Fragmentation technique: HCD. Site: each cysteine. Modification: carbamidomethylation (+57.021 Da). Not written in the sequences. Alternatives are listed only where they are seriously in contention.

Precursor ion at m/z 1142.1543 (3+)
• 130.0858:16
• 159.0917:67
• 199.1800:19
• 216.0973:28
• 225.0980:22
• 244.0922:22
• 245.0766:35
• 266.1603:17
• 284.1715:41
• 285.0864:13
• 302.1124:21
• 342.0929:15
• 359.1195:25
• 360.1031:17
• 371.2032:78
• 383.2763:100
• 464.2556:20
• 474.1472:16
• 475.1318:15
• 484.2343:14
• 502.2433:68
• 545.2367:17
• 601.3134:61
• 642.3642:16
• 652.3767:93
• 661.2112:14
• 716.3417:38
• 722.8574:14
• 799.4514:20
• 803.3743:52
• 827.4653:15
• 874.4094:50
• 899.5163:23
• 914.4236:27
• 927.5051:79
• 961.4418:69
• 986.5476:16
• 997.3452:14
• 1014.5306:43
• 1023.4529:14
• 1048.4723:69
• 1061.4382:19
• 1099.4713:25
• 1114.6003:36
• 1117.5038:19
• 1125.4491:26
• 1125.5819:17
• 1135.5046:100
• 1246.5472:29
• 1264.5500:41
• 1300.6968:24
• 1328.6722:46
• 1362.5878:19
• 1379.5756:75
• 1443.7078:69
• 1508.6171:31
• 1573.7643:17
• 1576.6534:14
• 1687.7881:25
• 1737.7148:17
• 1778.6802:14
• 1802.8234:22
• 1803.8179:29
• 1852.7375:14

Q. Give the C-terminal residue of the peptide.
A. Lysine, K.

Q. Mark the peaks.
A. 130.0858 (y1-NH3), 159.0917 (imm W), 199.1800 (a2), 216.0973 (int QS), 225.0980 (int SH), 244.0922 (int NE), 245.0766 (int DE), 266.1603 (y2-H2O), 284.1715 (y2), 302.1124 (int WD), 342.0929 (int DED-H2O), 359.1195 (int DNE), 360.1031 (int DED), 371.2032 (y3), 383.2763 (b3), 464.2556 (b8++), 474.1472 (int EDDN), 475.1318 (int DEDD), 484.2343 (y4-H2O), 502.2433 (y4), 545.2367 (int PGDFQ), 601.3134 (y5), 652.3767 (b6), 716.3417 (y6), 799.4514 (b7), 803.3743 (y7), 874.4094 (y8), 899.5163 (a8), 927.5051 (b8), 961.4418 (y9), 986.5476 (a9), 1014.5306 (b9), 1023.4529 (b17++), 1048.4723 (y10), 1117.5038 (y11-H2O), 1125.5819 (b10-NH3), 1135.5046 (y11), 1246.5472 (y12-H2O), 1264.5500 (y12), 1328.6722 (b11), 1379.5756 (y13), 1443.7078 (b12), 1508.6171 (y14), 1687.7881 (b14), 1802.8234 (b15), 1803.8179 (b15 M+1), 1852.7375 (y17)

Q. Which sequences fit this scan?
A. LLRPGDFQSQWDEDDNEDESSSASDVMSHK
Match confidence: 99%

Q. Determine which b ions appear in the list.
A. b3, b6, b7, b8, b9, b11, b12, b14, b15 and b17.

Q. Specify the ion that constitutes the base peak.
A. The annotation at m/z 383.2763 is b3, which stands for the first 3 residues (LLR), charge 1+.